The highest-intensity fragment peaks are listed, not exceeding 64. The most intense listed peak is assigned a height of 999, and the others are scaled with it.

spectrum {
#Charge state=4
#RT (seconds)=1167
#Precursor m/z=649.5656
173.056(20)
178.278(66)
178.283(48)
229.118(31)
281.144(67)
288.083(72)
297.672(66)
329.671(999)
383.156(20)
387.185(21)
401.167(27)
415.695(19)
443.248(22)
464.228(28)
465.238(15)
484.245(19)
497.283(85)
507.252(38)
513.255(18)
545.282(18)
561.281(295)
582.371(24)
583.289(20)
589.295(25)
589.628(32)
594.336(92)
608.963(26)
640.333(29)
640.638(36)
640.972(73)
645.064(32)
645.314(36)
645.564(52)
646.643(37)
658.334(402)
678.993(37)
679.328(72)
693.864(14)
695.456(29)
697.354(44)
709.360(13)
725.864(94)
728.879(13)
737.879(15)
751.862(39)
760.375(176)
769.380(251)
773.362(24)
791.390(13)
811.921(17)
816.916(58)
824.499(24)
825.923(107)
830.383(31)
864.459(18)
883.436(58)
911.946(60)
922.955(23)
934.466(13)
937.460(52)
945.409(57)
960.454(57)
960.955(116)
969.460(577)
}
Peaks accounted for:
mz,ion
173.056,int. DG
229.118,int. ID
281.144,y5++
288.083,int. DGD
297.672,y6-CH4SO++
329.671,y6++
387.185,y7++
401.167,int. IDGD
415.695,y8++
464.228,y4
465.238,b12+++
484.245,b13+++
497.283,y5-CH4SO
513.255,b14+++
561.281,y5
582.371,b5
589.295,b16+++
589.628,b16+++ isotope
594.336,y6-CH4SO
640.333,b11++
645.064,precursor-H2O++++
645.314,precursor-NH3++++
645.564,precursor-NH3++++ isotope
646.643,b18+++
658.334,y6
678.993,b19+++
679.328,b19+++ isotope
695.456,b6
697.354,b12++
709.360,y7-CH4SO
725.864,b13++
760.375,b14-H2O++
769.380,b14++
773.362,y7
816.916,b15-H2O++
824.499,b7
825.923,b15++
830.383,y8
883.436,b16++
911.946,b17++
945.409,y9
960.454,b18-H2O++
960.955,b18-NH3++
969.460,b18++
Match: VRNVLIEM[Oxidation]HGNNGSIDGDPPAAM[Oxidation]R
How sure: 99%
Alternative assignments: none
Modifications: oxidation on M8 and oxidation on M23; Mass error: +0.1 ppm; Share of listed intensity explained: 88%; Cleavages seen: 13 of 23; Source protein: DNA topoisomerase 4 subunit A (parC, Q45066); Residues: 97-120; Neutral mass: 2594.233 Da; Order not fixed by the main ion series: V1-L5, M8-N11, A21-R24

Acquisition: Origin (species): Bacillus subtilis subsp. subtilis str. 168. Conditions of this sample: strain: 168; material: cells, soluble proteome; treatment: in-cell crosslinking with DSSO; extract: crosslinked peptides enriched by cation exchange and size exclusion chromatography. Proteolysis: trypsin. Spectrometer: Orbitrap Fusion Lumos.